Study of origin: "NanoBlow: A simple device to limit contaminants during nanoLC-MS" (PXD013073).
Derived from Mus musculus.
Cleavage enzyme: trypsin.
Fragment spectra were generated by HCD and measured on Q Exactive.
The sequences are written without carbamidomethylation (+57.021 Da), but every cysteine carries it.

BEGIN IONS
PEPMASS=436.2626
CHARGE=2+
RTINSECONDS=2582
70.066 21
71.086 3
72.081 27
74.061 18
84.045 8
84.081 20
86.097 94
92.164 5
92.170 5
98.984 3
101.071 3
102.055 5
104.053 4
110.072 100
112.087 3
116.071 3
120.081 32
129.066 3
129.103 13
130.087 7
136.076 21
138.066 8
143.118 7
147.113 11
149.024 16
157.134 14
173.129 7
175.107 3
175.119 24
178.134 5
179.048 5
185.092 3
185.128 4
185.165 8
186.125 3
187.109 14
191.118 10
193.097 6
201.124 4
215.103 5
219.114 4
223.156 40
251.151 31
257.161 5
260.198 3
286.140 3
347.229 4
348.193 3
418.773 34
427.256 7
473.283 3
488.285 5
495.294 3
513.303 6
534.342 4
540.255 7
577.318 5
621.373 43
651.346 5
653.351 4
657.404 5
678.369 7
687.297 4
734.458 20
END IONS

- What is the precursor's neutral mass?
  870.511 Da, the result of (m/z minus 1.00728) times 2.

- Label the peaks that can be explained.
  175.119 -> y(1) +R, 534.342 -> y(4) +FIV, 621.373 -> y(5) +S, 734.458 -> y(6) +L, 251.151 -> b(2) +HL, 257.161 -> y(2)-NH3, 223.156 -> a(2), 427.256 -> precursor-H2O++, 173.129 -> internal-LS-CO, 201.124 -> internal-LS, 348.193 -> internal-LSF, 72.081 -> imm V, 86.097 -> imm L/I, 110.072 -> imm H, 112.087 -> imm R-NH3, 120.081 -> imm F

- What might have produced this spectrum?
  #1 HLSFIVR | 0.98